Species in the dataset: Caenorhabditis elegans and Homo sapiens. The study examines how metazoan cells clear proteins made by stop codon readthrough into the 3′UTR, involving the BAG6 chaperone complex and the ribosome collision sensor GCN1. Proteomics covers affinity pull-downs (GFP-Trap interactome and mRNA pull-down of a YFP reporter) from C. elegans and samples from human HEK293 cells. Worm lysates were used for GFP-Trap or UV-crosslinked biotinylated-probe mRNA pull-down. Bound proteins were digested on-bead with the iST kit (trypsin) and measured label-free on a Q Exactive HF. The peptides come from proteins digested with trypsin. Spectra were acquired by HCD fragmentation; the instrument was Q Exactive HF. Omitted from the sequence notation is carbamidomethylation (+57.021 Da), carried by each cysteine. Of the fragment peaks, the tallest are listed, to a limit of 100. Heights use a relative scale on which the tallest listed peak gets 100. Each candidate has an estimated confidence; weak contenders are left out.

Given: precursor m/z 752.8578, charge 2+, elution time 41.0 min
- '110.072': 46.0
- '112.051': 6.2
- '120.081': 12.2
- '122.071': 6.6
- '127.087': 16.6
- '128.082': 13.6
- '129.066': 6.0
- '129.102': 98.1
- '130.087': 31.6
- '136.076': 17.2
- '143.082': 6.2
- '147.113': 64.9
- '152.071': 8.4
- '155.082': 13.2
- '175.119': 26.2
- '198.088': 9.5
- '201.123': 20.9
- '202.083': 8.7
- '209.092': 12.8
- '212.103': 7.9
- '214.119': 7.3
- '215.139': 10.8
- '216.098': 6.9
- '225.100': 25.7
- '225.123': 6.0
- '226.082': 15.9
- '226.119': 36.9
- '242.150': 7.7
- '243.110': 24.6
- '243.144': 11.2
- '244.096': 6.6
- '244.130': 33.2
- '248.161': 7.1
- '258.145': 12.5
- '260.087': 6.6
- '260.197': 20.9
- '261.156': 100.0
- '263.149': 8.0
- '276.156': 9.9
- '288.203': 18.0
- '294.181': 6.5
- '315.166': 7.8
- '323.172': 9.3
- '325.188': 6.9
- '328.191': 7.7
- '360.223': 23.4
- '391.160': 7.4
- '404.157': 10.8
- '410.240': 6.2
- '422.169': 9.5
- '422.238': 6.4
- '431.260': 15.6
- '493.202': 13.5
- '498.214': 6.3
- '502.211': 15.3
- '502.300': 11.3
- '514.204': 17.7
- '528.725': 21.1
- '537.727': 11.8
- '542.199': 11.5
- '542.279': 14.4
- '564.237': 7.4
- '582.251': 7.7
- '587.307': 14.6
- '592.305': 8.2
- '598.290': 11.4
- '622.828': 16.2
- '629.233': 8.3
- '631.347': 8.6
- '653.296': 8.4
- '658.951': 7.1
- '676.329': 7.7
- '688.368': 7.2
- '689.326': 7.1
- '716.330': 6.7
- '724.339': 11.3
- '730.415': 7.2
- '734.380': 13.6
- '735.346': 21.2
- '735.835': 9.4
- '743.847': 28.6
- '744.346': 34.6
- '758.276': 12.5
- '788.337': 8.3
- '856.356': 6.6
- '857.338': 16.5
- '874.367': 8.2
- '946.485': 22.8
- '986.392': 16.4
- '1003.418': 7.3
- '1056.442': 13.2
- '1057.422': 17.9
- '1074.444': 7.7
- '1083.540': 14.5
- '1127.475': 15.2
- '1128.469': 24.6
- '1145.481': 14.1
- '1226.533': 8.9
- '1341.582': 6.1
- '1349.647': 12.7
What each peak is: no ion series assigned
Possible identities: not identified